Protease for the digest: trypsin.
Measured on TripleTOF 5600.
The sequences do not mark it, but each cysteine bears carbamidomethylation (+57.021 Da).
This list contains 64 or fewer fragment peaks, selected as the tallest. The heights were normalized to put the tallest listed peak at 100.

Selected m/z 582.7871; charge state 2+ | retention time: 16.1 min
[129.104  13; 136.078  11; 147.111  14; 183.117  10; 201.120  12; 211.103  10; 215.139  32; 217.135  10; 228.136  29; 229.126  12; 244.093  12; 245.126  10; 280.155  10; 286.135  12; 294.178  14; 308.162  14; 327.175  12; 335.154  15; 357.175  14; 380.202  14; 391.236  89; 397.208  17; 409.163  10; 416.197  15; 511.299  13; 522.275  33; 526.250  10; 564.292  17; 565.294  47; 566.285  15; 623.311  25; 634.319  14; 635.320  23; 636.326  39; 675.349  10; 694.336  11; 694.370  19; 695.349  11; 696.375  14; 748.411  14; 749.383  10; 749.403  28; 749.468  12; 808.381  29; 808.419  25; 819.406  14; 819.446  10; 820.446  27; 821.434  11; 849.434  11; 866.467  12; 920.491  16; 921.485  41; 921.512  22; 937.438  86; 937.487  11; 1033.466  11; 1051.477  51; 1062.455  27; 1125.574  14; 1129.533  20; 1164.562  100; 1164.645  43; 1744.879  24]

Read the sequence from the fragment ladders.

Neutral precursor mass: 1163.560 Da, from m/z 582.7871 at charge 2+.

The y series goes from the C-terminus, and its starting value is water plus a proton (19.018):
y1 147.111: +128.093 = K
y2 294.178: +147.067 = F
y3 391.236: +97.058 = P
y4 522.275: +131.039 = M
y5 623.311: +101.036 = T
y? 937.438: +314.127 = perhaps Q + W (order unknown)
y? 1051.477: +114.039 = N
Gap from the last y ion to MH+: 113.09 = L/I

b series, N-terminal residue first, counted from a proton (1.007):
b2 228.136: +227.129 = perhaps A + R, or L/I + N, or Q + V (order unknown)
b3 357.175: +129.039 = E

Given the precursor mass, the b ion at 357.175 and the y ion at 623.311 break bonds that are 185.09 apart: perhaps A + N, or G + Q (order unknown)

Together the steps give LNE[gap 185.09]TMPFK, with each open stretch written as its mass. Read L as L or I.

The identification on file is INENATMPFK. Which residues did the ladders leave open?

Gap 185.09 -> NA (185.080)
Whole peptide: calculated 1163.564 Da, measured 1163.560.

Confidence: confident, 99%
Matched peaks: 147.111: y1, 294.178: y2, 391.236: y3, 522.275: y4, 623.311: y5, 694.370: y6, 937.438: y8, 1051.477: y9, 526.250: y9++, 228.136: b2, 357.175: b3, 1033.466: y9-H2O, 211.103: b2-NH3, 1164.562: parent